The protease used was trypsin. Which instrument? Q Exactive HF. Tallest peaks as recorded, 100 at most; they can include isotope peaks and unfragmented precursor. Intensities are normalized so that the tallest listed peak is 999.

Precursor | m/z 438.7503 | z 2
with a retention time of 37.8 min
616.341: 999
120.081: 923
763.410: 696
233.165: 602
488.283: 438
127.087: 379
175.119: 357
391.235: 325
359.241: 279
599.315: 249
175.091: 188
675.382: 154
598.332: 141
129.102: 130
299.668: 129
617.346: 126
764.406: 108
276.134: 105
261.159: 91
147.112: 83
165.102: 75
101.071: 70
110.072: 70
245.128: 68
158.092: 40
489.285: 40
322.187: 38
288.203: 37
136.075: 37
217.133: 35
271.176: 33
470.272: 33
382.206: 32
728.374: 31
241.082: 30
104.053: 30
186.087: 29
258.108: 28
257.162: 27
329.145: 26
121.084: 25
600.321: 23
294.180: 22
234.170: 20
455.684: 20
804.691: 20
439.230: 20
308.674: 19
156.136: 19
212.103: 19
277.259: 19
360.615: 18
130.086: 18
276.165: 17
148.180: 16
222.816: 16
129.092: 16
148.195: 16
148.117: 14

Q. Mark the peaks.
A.
175.12  y1
288.20  y2
359.24  y3
488.28  y4
616.34  y5
308.67  y5++
763.41  y6
382.21  y6++
261.16  b2
158.09  y1-NH3
271.18  y2-NH3
470.27  y4-H2O
598.33  y5-H2O
599.32  y5-NH3
299.67  y5-H2O++
233.17  a2
258.11  internal QE
276.13  internal FQ
329.15  internal QEA
101.07  imm Q
120.08  imm F
121.08  imm F 13C
234.17  a2 13C
489.29  y4 13C
600.32  y5-NH3 13C
617.35  y5 13C

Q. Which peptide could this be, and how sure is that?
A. IFQEALR
Match probability: 99%

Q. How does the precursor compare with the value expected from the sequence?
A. theoretical_mz=438.7505; error=-0.5 ppm.

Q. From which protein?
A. Haloacid dehalogenase-like hydrolase domain-containing protein 3 (HDHD3, Q9BSH5), residues 172 to 178.

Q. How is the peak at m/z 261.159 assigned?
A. That's b2 at m/z 261.159, in other words the first 2 residues (IF), charge 1+.

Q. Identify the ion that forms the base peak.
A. mz=616.341; ion=y5; description=the last 5 residues (QEALR), charge 1+